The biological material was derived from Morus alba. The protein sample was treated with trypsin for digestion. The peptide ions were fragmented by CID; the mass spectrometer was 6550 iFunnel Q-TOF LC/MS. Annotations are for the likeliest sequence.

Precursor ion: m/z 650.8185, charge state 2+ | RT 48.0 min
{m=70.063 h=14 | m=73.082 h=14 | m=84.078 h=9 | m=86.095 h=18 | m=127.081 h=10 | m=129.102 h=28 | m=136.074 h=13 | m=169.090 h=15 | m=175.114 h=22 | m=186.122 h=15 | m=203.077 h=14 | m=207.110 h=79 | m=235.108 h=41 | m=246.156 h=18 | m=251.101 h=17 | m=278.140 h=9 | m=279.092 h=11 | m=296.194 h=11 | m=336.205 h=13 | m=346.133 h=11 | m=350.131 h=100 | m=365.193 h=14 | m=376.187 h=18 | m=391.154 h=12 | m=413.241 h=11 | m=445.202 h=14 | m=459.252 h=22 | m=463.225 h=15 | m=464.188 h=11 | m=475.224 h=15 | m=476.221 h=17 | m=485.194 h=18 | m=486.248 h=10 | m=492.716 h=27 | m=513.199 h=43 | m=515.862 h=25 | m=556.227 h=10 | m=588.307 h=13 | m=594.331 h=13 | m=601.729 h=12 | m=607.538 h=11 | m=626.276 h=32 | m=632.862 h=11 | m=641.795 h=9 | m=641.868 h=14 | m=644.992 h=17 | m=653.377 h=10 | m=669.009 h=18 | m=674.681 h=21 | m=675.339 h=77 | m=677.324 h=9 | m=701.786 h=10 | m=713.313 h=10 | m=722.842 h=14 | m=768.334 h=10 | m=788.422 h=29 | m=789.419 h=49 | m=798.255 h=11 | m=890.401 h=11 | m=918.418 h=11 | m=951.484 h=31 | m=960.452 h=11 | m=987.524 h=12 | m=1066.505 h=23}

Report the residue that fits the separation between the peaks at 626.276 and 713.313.
A difference of 87.037 is observed; it matches serine (S), residue mass 87.032.

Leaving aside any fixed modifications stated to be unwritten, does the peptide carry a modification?
Nope.

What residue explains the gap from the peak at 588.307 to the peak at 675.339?
Spacing 87.032 -> serine (S), residue mass 87.032.

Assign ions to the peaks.
ion	m/z
y2	246.16
y4	475.22
y5	588.31
y6	675.34
y7	788.42
y8	951.48
y9	1066.51
b2	235.11
b3	350.13
b4	513.20
b5	626.28
b6	713.31
a2	207.11
precursor-H2O^2+	641.80
imm. L/I	86.10
imm. Y	136.07

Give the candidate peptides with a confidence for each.
AYDYLSINDAR
Match probability: 90%
Could also be: n/a

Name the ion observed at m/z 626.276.
m/z 626.276 is b5: the first 5 residues (AYDYL), charge 1+.